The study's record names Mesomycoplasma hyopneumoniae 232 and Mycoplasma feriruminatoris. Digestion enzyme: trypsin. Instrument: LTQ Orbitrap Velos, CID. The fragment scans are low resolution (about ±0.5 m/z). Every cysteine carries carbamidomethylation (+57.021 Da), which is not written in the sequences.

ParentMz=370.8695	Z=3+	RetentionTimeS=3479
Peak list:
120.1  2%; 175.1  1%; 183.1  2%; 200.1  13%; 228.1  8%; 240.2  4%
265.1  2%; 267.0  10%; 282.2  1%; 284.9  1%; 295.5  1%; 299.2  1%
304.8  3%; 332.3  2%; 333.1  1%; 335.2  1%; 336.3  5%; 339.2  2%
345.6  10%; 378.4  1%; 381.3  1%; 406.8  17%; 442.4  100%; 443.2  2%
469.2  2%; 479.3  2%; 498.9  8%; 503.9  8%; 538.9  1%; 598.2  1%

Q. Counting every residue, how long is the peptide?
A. The peptide has 10 residues.

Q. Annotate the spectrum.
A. 332.3 y3+ +GKK, 240.2 y4++ +F, 304.8 y5++ +E, 406.8 y7++ +GF, 442.4 y8++ +A, 498.9 y9++ +L, 228.1 b2+ +NL, 339.2 b4-NH3+, 200.1 a2+

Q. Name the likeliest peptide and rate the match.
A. NLAGFEFGKK
Probability: 99%
Competing matches: none in contention

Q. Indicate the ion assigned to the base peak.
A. m/z 442.4 represents y8++, namely the last 8 residues (AGFEFGKK), charge 2+.

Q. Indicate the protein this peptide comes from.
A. ABC transporter substrate-binding protein PnrA-like domain-containing protein (mhp623, Q5ZZT4, Mesomycoplasma hyopneumoniae), residues 360 to 369.

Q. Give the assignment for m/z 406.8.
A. mz=406.8; ion=y7++; description=the last 7 residues (GFEFGKK), charge 2+